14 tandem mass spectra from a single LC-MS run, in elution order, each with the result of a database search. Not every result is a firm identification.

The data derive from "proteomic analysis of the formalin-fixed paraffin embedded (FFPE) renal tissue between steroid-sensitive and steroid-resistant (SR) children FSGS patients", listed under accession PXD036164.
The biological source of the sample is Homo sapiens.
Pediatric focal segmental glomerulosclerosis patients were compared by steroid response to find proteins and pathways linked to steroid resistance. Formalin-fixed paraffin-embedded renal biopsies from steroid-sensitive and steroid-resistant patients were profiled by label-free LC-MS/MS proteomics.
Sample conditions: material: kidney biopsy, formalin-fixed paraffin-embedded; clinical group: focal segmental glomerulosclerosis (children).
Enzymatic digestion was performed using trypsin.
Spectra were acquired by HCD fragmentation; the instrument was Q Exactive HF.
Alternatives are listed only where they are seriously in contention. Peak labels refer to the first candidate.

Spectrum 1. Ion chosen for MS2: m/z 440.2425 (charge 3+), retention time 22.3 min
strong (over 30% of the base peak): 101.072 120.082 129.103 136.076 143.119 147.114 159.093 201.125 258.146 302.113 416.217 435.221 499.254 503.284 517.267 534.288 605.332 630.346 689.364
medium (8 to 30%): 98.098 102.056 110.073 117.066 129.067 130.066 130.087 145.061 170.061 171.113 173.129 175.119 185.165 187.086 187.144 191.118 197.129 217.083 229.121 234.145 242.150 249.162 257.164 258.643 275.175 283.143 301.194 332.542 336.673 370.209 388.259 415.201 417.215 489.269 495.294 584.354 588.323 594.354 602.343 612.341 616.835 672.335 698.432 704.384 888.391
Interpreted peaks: no assignments
Matches: no confident match
Observed mass: 1317.706 Da

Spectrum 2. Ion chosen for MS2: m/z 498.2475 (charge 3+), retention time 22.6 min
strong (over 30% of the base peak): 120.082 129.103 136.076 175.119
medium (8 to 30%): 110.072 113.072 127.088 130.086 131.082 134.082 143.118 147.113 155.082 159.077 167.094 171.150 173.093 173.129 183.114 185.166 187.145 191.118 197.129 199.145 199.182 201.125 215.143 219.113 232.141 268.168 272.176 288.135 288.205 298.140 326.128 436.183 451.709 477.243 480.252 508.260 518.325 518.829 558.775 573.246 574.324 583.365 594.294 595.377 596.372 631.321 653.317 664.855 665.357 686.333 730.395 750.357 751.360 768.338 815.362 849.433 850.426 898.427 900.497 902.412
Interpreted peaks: no assignments
Matches: no reliable match
Observed mass: 1491.721 Da

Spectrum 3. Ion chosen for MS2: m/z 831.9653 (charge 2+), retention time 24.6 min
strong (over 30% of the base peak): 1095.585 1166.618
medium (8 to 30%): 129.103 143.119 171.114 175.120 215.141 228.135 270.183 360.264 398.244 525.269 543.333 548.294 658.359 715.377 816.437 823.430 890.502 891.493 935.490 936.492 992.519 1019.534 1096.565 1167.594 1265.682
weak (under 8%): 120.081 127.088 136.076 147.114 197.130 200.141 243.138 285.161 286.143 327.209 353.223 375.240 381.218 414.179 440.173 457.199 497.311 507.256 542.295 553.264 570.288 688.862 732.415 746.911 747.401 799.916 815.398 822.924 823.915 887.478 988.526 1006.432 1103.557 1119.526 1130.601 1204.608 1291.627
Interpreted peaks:
* 147.114 = y1 +K
* 360.264 = y3 +AK[+14.0157]
* 890.502 = y9
* 1019.534 = y10 +E
* 1166.618 = y11 +F
* 1265.682 = y12 +V
* 746.911 = y14++ +VQ
* 171.114 = b2 +AV
* 270.183 = b3 +V
* 398.244 = b4 +Q
* 497.311 = b5 +V
* 129.103 = y1-H2O
* 688.862 = y13-NH3++
* 381.218 = b4-NH3
* 143.119 = a2
* 286.143 = GID internal
* 120.081 = F immonium
Matches:
* AVVQVFEGTSGIDAK[+14.0157]K - 85%
* anything else - 15%
Monoisotopic mass: 1661.8988 Da
Backbone bonds with an ion: 8 of 15
Protein: V-type proton ATPase subunit B, brain isoform (ATP6V1B2, P21281)
Observed mass: 1661.916 Da

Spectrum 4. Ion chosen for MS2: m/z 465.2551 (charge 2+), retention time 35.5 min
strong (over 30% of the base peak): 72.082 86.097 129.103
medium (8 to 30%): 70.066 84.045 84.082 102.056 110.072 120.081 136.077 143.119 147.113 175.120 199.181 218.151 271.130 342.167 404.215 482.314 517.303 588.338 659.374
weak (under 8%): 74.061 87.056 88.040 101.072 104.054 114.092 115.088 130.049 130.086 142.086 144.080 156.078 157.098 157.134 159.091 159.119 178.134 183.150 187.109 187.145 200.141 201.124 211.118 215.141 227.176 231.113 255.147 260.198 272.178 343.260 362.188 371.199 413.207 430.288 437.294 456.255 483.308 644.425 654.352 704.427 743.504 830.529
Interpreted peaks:
* 147.113 = y1 +K
* 218.151 = y2 +A
* 404.215 = y4 +GE
* 517.303 = y5 +L
* 588.338 = y6 +A
* 659.374 = y7 +A
* 142.086 = b1 +[+27.9949]-L
* 271.130 = b2 +E
* 342.167 = b3 +A
* 413.207 = b4 +A
* 129.103 = y1-H2O
* 130.086 = y1-NH3
* 200.141 = y2-H2O
* 201.124 = y2-NH3
* 114.092 = a1
* 84.045 = E-H2O immonium
* 84.082 = K-NH3 immonium
* 86.097 = L/I immonium
* 102.056 = E immonium
Matches:
* [+27.9949]-LEAALGEAK - 90%
Monoisotopic mass: 928.4866 Da
Backbone bonds with an ion: 7 of 8
Protein: Prelamin-A/C (LMNA, P02545)
Observed mass: 928.496 Da

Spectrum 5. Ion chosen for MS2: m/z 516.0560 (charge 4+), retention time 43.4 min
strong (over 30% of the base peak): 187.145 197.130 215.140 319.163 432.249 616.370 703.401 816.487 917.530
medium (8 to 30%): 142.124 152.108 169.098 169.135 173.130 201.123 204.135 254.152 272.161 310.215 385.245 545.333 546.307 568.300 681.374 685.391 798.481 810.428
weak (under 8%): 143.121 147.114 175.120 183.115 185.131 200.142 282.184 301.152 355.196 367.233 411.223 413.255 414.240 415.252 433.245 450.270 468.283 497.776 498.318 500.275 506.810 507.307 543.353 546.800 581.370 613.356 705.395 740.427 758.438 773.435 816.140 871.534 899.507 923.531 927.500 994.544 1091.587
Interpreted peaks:
* 175.120 = y1 +R
* 568.300 = y5
* 681.374 = y6 +I
* 810.428 = y7 +E
* 994.544 = y9 +AL
* 497.776 = y9++
* 1091.587 = y10 +P
* 546.307 = y10++
* 543.353 = b5
* 758.438 = b7 +QS
* 871.534 = b8 +I
* 740.427 = b7-H2O
Matches:
* K[+14.0157]ISSIQSIVPALEIANAHR - 40%
* anything else - 60%
Observed mass: 2060.195 Da

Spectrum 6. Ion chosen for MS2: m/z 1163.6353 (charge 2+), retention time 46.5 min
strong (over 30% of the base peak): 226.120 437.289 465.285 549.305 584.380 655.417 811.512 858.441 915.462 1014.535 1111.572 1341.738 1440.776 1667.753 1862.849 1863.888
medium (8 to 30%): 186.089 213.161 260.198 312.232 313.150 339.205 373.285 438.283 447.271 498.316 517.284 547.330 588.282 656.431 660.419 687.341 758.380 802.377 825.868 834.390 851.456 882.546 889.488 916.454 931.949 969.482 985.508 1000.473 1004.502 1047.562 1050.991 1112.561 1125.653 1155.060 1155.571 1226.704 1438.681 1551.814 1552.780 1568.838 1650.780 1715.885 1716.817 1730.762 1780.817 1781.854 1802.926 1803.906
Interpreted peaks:
* 584.380 = y5
* 655.417 = y6 +A
* 811.512 = y8 +GV
* 882.546 = y9 +A
* 1125.653 = y11 +SK[+27.9949]
* 1226.704 = y12 +T
* 1341.738 = y13 +D
* 1568.838 = y15 +QV
* 1014.535 = y19++
* 186.089 = b2 +AN
* 758.380 = b7
* 985.508 = b9 +QV
* 1551.814 = y15-NH3
* 313.150 = PQS internal
* 687.341 = PQSFQV internal
Matches:
* ANLPQSFQVDTSK[+27.9949]AGVAPLQVK - 40%
* anything else - 60%
Observed mass: 2325.256 Da

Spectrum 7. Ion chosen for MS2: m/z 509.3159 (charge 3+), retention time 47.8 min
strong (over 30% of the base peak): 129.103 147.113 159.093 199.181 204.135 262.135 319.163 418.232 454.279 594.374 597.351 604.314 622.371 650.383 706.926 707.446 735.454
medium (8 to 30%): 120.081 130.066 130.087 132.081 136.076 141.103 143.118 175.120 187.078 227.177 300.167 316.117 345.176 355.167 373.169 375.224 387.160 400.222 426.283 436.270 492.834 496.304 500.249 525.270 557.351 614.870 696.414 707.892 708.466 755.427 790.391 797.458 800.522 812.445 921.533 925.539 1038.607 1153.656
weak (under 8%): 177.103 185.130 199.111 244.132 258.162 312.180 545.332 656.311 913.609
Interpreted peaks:
* 147.113 = y1 +K
* 375.224 = y3 +LD
* 545.332 = y5 +GI
* 800.522 = y7 +K[+14.0157]L
* 913.609 = y8 +L
* 492.834 = y9++ +A
* 557.351 = y10++ +E
* 614.870 = y11++ +D
* 650.383 = y12++ +A
* 706.926 = y13++ +L
* 227.177 = b2 +IL
* 1038.607 = b10
* 129.103 = y1-H2O
* 130.087 = y1-NH3
* 244.132 = y2-H2O
* 199.181 = a2
* 316.117 = ADE internal
Matches:
* ILADEALK[+14.0157]LGILDK - 85%
* anything else - 15%
Monoisotopic mass: 1524.9127 Da
Backbone bonds with an ion: 11 of 13
Protein: Peroxisomal bifunctional enzyme (EHHADH, Q08426)
Observed mass: 1524.926 Da

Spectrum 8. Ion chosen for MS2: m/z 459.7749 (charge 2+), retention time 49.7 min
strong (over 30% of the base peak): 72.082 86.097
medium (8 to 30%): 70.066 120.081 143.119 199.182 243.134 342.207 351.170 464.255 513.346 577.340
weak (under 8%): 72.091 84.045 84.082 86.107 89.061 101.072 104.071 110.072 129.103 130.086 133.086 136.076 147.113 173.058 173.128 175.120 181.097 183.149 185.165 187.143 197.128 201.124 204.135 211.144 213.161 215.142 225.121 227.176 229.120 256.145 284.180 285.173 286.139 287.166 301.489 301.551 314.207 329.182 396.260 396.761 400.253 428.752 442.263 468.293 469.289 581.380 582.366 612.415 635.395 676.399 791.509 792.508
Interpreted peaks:
* 147.113 = y1 +K
* 204.135 = y2 +G
* 351.170 = y3 +M[+15.9949]
* 464.255 = y4 +L
* 577.340 = y5 +L
* 676.399 = y6 +V
* 243.134 = b2 +[+27.9949]-TL
* 342.207 = b3 +V
* 129.103 = y1-H2O
* 130.086 = y1-NH3
* 400.253 = y4-CH4SO
* 225.121 = b2-H2O
* 215.142 = a2
* 314.207 = a3
* 185.165 = LV-CO internal
* 199.182 = LL-CO internal
* 213.161 = LV internal
* 227.176 = LL internal
* 72.082 = V immonium
* 84.082 = K-NH3 immonium
* 86.097 = L/I immonium
Matches:
* [+27.9949]-TLVLLM[+15.9949]GK - 85%
* anything else - 15%
Monoisotopic mass: 917.5256 Da
Backbone bonds with an ion: 6 of 7
Protein: Profilin-1 (PFN1, P07737)
Observed mass: 917.535 Da

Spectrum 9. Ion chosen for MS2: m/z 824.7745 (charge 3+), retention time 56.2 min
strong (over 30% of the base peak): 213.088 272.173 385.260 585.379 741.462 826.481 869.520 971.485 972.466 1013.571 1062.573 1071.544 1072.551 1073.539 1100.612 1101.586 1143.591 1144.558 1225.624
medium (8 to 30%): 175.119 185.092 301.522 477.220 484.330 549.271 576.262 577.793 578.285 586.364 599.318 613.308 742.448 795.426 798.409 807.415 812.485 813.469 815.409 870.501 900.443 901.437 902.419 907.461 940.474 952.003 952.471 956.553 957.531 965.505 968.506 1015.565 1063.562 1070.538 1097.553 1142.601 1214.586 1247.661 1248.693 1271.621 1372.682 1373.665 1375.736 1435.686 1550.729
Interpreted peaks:
* 175.119 = y1 +R
* 272.173 = y2 +P
* 385.260 = y3 +I
* 484.330 = y4 +V
* 585.379 = y5 +T
* 741.462 = y6 +K[+27.9949]
* 812.485 = y7 +A
* 869.520 = y8 +G
* 956.553 = y9 +S
* 1013.571 = y10 +G
* 1100.612 = y11 +S
* 1247.661 = y12 +F
* 1375.736 = y14 +GA
* 798.409 = b7
* 968.506 = b9 +GI
* 1097.553 = b10 +E
* 577.793 = b11++ +G
* 1225.624 = b12 +A
* 613.308 = b12++
* 1372.682 = b13 +F
* 185.092 = PS internal
Matches:
* YPSLSLHGIEGAFSGSGAK[+27.9949]TVIPR - 90%
Monoisotopic mass: 2471.2809 Da
Backbone bonds with an ion: 16 of 23
Protein: Cytosolic non-specific dipeptidase (CNDP2, Q96KP4)
Observed mass: 2471.302 Da

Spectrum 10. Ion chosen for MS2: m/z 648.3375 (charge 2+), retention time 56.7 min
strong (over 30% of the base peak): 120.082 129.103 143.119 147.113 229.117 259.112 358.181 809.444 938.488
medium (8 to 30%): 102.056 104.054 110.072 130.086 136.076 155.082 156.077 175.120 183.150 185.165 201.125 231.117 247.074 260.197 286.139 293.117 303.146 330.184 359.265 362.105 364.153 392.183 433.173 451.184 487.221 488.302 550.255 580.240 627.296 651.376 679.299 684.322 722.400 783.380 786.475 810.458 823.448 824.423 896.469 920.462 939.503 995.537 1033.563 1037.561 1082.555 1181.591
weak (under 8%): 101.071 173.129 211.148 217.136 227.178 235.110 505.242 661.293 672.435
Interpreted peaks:
* 147.113 = y1 +K
* 260.197 = y2 +I
* 359.265 = y3 +V
* 488.302 = y4 +E
* 651.376 = y5 +Y
* 722.400 = y6 +A
* 809.444 = y7 +S
* 938.488 = y8 +E
* 1037.561 = y9 +V
* 259.112 = b2 +[+27.9949]-MV
* 358.181 = b3 +V
* 487.221 = b4 +E
* 129.103 = y1-H2O
* 130.086 = y1-NH3
* 920.462 = y8-H2O
* 231.117 = a2
* 330.184 = a3
* 201.125 = VE-CO internal
* 229.117 = VE internal
* 235.110 = AY internal
* 293.117 = YE internal
* 364.153 = AYE internal
* 392.183 = YEV internal
* 451.184 = ESAY internal
* 102.056 = E immonium
* 104.054 = M immonium
* 136.076 = Y immonium
Matches:
* [+27.9949]-MVVESAYEVIK - 85%
* anything else - 15%
Monoisotopic mass: 1294.6479 Da
Backbone bonds with an ion: 9 of 10
Protein: L-lactate dehydrogenase B chain (LDHB, P07195)
Observed mass: 1294.660 Da

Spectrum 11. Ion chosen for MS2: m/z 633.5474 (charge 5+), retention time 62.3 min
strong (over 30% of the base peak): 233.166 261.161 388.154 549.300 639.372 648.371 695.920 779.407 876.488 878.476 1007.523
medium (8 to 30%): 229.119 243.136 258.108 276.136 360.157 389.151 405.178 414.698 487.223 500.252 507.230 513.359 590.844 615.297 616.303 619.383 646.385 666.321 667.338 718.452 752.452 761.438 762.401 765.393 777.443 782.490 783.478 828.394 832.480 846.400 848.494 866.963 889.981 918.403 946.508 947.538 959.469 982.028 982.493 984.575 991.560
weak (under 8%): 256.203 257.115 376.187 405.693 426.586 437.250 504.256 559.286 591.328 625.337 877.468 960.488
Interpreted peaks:
* 513.359 = y4
* 590.844 = y10++
* 639.372 = y11++ +P
* 426.586 = y11+++
* 695.920 = y12++ +L
* 752.452 = y13++ +I
* 832.480 = y14++ +C[+57.0215]
* 889.981 = y15++ +D
* 946.508 = y16++ +L
* 982.028 = y17++ +A
* 500.252 = b5
* 846.400 = b9
* 959.469 = b10 +L
* 828.394 = b9-H2O
* 414.698 = b9-H2O++
* 389.151 = LDC[+57.0215] internal
Matches:
* K[+14.0157]DGNASGTTLLEALDC[+57.0215]ILPPTRPTDKPLR - 30%
* KD[+14.0157]GNASGTTLLEALDC[+57.0215]ILPPTRPTDKPLR - 10%
* anything else - 60%
Observed mass: 3162.701 Da

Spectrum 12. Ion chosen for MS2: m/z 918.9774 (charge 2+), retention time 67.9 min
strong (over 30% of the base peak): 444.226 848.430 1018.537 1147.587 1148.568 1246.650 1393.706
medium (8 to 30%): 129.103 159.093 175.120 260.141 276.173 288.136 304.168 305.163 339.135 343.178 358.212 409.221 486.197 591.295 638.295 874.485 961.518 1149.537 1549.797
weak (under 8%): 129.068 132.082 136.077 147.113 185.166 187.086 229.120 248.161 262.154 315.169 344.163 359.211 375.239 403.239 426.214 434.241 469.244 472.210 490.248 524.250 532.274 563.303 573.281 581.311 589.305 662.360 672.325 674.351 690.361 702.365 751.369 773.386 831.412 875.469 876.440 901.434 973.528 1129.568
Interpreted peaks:
* 175.120 = y1 +R
* 262.154 = y2 +S
* 409.221 = y3 +F
* 524.250 = y4 +D
* 638.295 = y5 +N
* 751.369 = y6 +I
* 848.430 = y7 +P
* 961.518 = y8 +L
* 1018.537 = y9 +G
* 1147.587 = y10 +E
* 1246.650 = y11 +V
* 1393.706 = y12 +F
* 1549.797 = y13 +K[+27.9949]
* 288.136 = b2 +TW
* 444.226 = b3 +K[+27.9949]
* 591.295 = b4 +F
* 690.361 = b5 +V
* 876.440 = b7 +EG
* 831.412 = y7-NH3
* 1129.568 = y10-H2O
* 426.214 = b3-H2O
* 573.281 = b4-H2O
* 260.141 = a2
* 563.303 = a4
* 229.120 = VE internal
* 276.173 = K[+27.9949]F-CO internal
* 304.168 = K[+27.9949]F internal
* 343.178 = WK[+27.9949] internal
* 403.239 = K[+27.9949]FV internal
* 490.248 = WK[+27.9949]F internal
* 159.093 = W immonium
Matches:
* TWK[+27.9949]FVEGLPINDFSR - 90%
Monoisotopic mass: 1835.9206 Da
Backbone bonds with an ion: 13 of 14
Protein: Malate dehydrogenase, cytoplasmic (MDH1, P40925)
Observed mass: 1835.940 Da

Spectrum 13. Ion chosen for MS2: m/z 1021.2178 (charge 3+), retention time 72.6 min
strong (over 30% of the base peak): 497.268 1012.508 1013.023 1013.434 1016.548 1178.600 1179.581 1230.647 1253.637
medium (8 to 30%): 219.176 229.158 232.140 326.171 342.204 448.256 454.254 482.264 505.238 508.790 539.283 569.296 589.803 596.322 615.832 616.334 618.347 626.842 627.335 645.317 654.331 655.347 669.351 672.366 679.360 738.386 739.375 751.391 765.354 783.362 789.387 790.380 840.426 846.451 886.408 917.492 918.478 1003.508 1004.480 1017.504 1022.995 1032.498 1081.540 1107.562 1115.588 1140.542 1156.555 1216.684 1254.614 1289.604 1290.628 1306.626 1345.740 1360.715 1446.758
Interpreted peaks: no assignments
Matches: unassigned
Observed mass: 3060.632 Da

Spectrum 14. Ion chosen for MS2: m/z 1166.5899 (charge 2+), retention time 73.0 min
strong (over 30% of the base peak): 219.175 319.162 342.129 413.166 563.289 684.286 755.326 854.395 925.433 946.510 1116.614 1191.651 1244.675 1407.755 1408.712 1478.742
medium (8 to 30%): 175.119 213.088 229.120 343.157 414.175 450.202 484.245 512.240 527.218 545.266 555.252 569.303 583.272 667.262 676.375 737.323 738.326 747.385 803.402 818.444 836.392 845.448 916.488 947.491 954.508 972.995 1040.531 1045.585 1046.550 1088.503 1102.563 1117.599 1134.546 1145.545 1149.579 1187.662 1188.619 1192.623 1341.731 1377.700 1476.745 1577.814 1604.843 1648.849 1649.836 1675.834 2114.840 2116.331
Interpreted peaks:
* 319.162 = y3 +GDK
* 450.202 = y4 +M
* 563.289 = y5 +L
* 676.375 = y6 +I
* 818.444 = y8 +AA
* 946.510 = y9 +Q
* 1045.585 = y10 +V
* 1116.614 = y11 +A
* 1187.662 = y12 +A
* 1244.675 = y13 +G
* 1407.755 = y14 +Y
* 1577.814 = y16 +VA
* 1648.849 = y17 +A
* 229.120 = b2 +[+27.9949]-SI
* 343.157 = b3 +N
* 555.252 = b5 +PD
* 684.286 = b6 +E
* 755.326 = b7 +A
* 854.395 = b8 +V
* 925.433 = b9 +A
* 1088.503 = b10 +Y
* 667.262 = b6-NH3
* 737.323 = b7-H2O
* 836.392 = b8-H2O
* 213.088 = PD internal
* 342.129 = PDE internal
* 413.166 = PDEA internal
* 512.240 = PDEAV internal
* 583.272 = PDEAVA internal
Matches:
* [+27.9949]-SINPDEAVAYGAAVQAAILMGDK - 85%
* anything else - 15%
Monoisotopic mass: 2331.1417 Da
Backbone bonds with an ion: 17 of 22
Observed mass: 2331.165 Da